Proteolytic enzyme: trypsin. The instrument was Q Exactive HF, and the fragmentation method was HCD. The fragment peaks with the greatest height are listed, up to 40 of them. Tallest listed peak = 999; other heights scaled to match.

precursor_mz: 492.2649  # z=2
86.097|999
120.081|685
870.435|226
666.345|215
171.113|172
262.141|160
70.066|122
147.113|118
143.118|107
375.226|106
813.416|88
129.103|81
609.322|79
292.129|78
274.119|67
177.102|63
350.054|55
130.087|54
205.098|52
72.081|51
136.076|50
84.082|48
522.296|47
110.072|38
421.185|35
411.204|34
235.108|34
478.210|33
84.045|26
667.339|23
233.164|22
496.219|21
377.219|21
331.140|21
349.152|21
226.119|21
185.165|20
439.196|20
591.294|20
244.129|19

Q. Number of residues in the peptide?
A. A total of 9 residues.

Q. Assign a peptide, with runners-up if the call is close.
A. LGFGSFIDK
How sure: 99%

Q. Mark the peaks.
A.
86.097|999 L/I immonium
120.081|685 F immonium
870.435|226 y8
666.345|215 y6
171.113|172 b2
262.141|160 y2
70.066|122 unassigned
147.113|118 y1
143.118|107 a2
375.226|106 y3
813.416|88 y7
129.103|81 y1-H2O
609.322|79 y5
292.129|78 internal-FGS
274.119|67 internal-FGS-H2O
177.102|63 internal-GF-CO
350.054|55 unassigned
130.087|54 y1-NH3
205.098|52 internal-GF
72.081|51 unassigned
136.076|50 unassigned
84.082|48 K-NH3 immonium
522.296|47 y4
110.072|38 unassigned
421.185|35 unassigned
411.204|34 unassigned
235.108|34 internal-SF
478.210|33 unassigned
84.045|26 unassigned
667.339|23 unassigned
233.164|22 unassigned
496.219|21 unassigned
377.219|21 unassigned
331.140|21 unassigned
349.152|21 internal-GFGS
226.119|21 unassigned
185.165|20 unassigned
439.196|20 internal-FGSF
591.294|20 b6-H2O
244.129|19 y2-H2O

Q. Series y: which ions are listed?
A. y1, y2, y3, y4, y5, y6, y7 and y8.

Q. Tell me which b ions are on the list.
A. b2.

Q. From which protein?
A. Integrin beta pat-3 (pat-3, Q27874, Caenorhabditis elegans), residues 191 to 199.

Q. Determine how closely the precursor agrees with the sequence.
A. The computed m/z is 492.2635; the error is therefore +2.9 ppm.